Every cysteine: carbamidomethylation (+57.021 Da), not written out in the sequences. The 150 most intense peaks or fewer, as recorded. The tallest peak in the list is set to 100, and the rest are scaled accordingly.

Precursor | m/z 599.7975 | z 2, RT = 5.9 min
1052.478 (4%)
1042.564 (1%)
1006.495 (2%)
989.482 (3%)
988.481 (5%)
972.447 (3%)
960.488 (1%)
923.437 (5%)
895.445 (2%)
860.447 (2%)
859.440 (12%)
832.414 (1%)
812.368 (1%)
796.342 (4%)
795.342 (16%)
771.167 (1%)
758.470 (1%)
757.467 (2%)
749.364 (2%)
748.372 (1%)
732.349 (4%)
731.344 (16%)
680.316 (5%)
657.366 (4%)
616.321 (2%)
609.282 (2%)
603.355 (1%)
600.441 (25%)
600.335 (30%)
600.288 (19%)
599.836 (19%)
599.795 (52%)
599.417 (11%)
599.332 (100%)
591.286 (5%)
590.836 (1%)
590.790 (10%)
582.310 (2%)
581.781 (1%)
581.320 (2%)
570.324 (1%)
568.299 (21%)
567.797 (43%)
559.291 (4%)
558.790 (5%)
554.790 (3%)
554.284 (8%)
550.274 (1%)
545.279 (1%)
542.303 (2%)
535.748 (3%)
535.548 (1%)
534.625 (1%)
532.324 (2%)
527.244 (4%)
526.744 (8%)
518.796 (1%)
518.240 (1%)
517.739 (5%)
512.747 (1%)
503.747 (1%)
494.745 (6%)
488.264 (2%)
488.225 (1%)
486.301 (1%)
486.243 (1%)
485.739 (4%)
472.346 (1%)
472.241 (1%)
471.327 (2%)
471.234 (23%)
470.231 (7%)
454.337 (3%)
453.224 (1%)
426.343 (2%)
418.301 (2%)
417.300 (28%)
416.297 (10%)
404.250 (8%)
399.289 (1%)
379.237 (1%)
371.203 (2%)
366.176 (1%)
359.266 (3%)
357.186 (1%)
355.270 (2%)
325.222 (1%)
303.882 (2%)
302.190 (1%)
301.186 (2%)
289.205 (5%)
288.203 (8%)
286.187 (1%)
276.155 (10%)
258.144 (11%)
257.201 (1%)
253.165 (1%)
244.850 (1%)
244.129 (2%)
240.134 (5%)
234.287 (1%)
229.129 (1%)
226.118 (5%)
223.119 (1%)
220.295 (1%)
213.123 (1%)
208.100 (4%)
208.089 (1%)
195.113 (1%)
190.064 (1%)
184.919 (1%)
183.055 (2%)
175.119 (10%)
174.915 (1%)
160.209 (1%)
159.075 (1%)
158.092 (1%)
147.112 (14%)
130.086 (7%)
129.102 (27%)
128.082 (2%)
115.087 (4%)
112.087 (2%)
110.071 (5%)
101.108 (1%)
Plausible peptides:
- M(ox)RGTFADKEK | 0.99
Calculated monoisotopic mass: 1197.5812 Da | Precursor error: -0.6 ppm | Share of listed intensity explained: 41% | Cleavages seen: 6 of 9 | Protein match: U2 small nuclear ribonucleoprotein B'' (SNRPB2, P08579) | Location: 94-103 | Organism: Homo sapiens | Precursor neutral mass: 1197.580 Da | Residues whose order the peaks leave open: M1-R2, G3-F5
Fragment matches:
* 101.108 = imm K
* 112.087 = imm R-NH3
* 129.102 = y1-H2O
* 130.086 = y1-NH3
* 147.112 = y1
* 258.144 = y2-H2O
* 276.155 = y2
* 404.250 = y3
* 517.739 = b9-H2O++
* 518.240 = b9-H2O++ 13C
* 526.744 = b9++
* 527.244 = b9++ 13C
* 545.279 = b5-CH4SO
* 567.797 = prec-CH4SO++
* 568.299 = prec-CH4SO++ 13C
* 590.790 = prec-H2O++
* 591.286 = prec-H2O++ 13C
* 599.795 = prec++
* 609.282 = b5
* 616.321 = b6-CH4SO
* 680.316 = b6
* 731.344 = b7-CH4SO
* 732.349 = b7-CH4SO 13C
* 795.342 = b7
* 796.342 = b7 13C
* 859.440 = b8-CH4SO
* 860.447 = b8-CH4SO 13C
* 895.445 = y8
* 923.437 = b8
* 988.481 = b9-CH4SO
* 989.482 = b9-CH4SO 13C
* 1052.478 = b9

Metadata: Taxonomy: Homo sapiens. The sample: material: right atrium biopsy; clinical group: mitral valve regurgitation; fraction: 11. The digest was prepared with trypsin. Setup: Q Exactive, HCD.